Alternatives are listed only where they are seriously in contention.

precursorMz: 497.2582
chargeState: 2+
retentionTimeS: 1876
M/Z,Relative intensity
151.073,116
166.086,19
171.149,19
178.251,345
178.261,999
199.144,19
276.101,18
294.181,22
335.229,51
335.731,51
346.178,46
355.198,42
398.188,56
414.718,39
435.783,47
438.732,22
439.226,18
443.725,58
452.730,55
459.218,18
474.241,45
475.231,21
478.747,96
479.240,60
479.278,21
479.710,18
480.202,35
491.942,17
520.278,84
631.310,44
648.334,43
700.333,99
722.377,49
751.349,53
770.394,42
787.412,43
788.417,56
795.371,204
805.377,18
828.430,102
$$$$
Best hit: VVM[Oxidation]QPEKF
Certainty: very strong, 99%
Elemental formula: C45H72N10O13S
Theoretical neutral mass: 992.5001 Da
From protein: Protein disulfide-isomerase A4 (PDIA4, P13667)
Position in protein: 356-363
Protein's organism: Homo sapiens
Precursor neutral mass: 992.502 Da
Peak identities:
ion	m/z
y1	166.09
y2	294.18
y4	520.28
y5	648.33
y6	795.37
y6^2+	398.19
b2	199.14
b3	346.18
b4	474.24
b6	700.33
b7	828.43
b7^2+	414.72
y5-NH3	631.31
a2	171.15
PEK internal	355.20

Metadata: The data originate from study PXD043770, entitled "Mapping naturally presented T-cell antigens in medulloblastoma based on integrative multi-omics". The sample derives from Homo sapiens. The sample: material: brain tumor tissue; clinical group: medulloblastoma; extract: HLA class I immunoprecipitation (W6/32). Prep note: protease digestion skipped. MS2 spectra: CID, acquired on Orbitrap Fusion Lumos.